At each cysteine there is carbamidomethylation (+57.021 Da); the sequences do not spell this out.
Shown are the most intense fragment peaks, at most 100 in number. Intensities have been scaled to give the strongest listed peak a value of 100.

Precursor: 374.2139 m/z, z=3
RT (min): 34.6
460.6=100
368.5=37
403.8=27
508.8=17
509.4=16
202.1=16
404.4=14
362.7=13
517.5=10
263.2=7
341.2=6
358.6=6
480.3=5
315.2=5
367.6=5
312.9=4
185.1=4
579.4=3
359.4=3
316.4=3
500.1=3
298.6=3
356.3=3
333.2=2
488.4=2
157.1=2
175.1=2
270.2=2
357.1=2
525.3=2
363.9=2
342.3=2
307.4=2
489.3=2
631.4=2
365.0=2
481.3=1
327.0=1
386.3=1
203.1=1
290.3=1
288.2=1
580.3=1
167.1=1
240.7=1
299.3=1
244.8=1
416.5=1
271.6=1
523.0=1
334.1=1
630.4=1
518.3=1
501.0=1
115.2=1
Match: SNLARVFWK
Probability correct: 99%
Formula: C53H81N15O12; Calculated mass: 1119.6189 Da; Bonds covered: 6 of 8
Fragment matches: 333.2 (y2) | 480.3 (y3) | 579.4 (y4) | 403.8 (y6^2) | 460.6 (y7^2) | 517.5 (y8^2) | 202.1 (b2) | 481.3 (y3 isotope) | 580.3 (y4 isotope)

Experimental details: Experimental condition: run type: standard; material: synthetic tryptic peptide pool. Instrument and fragmentation method: Orbitrap Fusion ETD, CID. Fragment tolerance: 0.5 m/z. The peptides are synthetic standards.